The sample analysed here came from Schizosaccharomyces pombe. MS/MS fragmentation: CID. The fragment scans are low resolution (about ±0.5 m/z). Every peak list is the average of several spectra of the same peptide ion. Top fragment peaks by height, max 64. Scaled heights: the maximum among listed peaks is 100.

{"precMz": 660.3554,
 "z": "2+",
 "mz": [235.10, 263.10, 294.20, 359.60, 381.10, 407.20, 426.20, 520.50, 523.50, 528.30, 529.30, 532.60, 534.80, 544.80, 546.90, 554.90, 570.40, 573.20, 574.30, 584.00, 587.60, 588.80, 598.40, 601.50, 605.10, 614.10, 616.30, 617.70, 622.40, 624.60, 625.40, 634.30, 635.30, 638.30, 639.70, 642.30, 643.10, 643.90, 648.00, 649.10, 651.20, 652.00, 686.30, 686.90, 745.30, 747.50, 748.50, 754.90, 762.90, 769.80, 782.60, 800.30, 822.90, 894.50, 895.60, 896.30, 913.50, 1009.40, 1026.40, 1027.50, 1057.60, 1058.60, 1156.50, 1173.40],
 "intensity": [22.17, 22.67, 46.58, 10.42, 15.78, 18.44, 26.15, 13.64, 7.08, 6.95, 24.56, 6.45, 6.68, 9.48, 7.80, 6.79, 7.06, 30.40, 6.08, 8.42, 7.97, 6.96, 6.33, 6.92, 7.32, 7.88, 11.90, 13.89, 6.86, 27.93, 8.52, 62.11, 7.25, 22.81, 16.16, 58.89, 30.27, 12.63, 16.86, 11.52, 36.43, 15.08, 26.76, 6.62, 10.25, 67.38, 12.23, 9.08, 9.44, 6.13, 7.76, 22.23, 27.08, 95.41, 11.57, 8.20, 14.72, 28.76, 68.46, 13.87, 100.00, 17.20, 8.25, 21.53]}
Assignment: DFYFINLLFK - 99%
Intensity explained: 62%; Bond coverage: 7 of 9; Source protein: Small ribosomal subunit protein mS29 (rsm23, O59677); Organism: Schizosaccharomyces pombe; Order taken from the database: D1-F2, F9-K10
Marked peaks: {"a2": 235.10, "b2": 263.10, "y2": 294.20, "y3": 407.20, "b3": 426.20, "y8(2+)": 529.30, "b4": 573.20, "b4 13C": 574.30, "y5-H2O": 616.30, "y5": 634.30, "y5 13C": 635.30, "p-H2O(2+)": 651.20, "b5": 686.30, "y6": 747.50, "y6 13C": 748.50, "b6": 800.30, "y7": 894.50, "y7 13C": 895.60, "b7-NH3": 896.30, "b7": 913.50, "b8-NH3": 1009.40, "b8": 1026.40, "b8 13C": 1027.50, "y8": 1057.60, "y8 13C": 1058.60, "b9-NH3": 1156.50}